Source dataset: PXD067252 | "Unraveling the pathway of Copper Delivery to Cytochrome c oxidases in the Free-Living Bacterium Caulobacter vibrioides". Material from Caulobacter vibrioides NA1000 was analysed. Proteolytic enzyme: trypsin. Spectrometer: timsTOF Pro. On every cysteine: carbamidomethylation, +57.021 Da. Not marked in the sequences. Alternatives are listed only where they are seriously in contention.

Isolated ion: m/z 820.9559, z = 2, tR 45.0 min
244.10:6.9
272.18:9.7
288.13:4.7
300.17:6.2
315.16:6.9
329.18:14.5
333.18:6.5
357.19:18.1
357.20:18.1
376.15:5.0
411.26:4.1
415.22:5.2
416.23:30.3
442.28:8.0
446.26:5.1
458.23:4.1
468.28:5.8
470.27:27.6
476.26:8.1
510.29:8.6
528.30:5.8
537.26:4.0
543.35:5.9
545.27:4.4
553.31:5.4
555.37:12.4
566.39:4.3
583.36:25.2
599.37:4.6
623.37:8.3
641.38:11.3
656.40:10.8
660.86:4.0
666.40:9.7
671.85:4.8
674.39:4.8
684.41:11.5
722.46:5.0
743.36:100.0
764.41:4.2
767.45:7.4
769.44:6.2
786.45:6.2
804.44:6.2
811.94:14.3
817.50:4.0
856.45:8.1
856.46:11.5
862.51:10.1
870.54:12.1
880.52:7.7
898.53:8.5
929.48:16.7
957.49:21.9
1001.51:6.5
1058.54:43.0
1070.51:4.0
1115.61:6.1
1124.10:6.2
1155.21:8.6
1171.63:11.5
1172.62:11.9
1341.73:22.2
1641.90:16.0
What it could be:
  LWGLLTTLPTEPGSR | 99%
Modifications: none
Monoisotopic mass: 1639.8934 Da
Precursor mass error: +2.4 ppm
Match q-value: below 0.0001
Species: Caulobacter vibrioides
Measured neutral mass: 1639.897 Da
Order not fixed by the main ion series: P9-T10, P12-R15
Fragment ions: 272.18 a2 | 300.17 b2 | 357.19 b3 | 416.23 y4 | 442.28 a4 | 470.27 b4 | 545.27 y5 | 555.37 a5 | 583.36 b5 | 666.40 b6-H2O | 684.41 b6 | 743.36 y7 | 764.41 y14^2+ | 767.45 b7-H2O | 811.94 prec-H2O^2+ | 856.45 y8 | 870.54 a8 | 880.52 b8-H2O | 898.53 b8 | 957.49 y9 | 1058.54 y10 | 1171.63 y11 | 1341.73 y13
Likely interfering peptide: IAETIIAAANEVIEGK, charge 2, m/z 821.45; its peaks: 333.18 y3 | 415.22 b4 | 446.26 y4 | 528.30 b5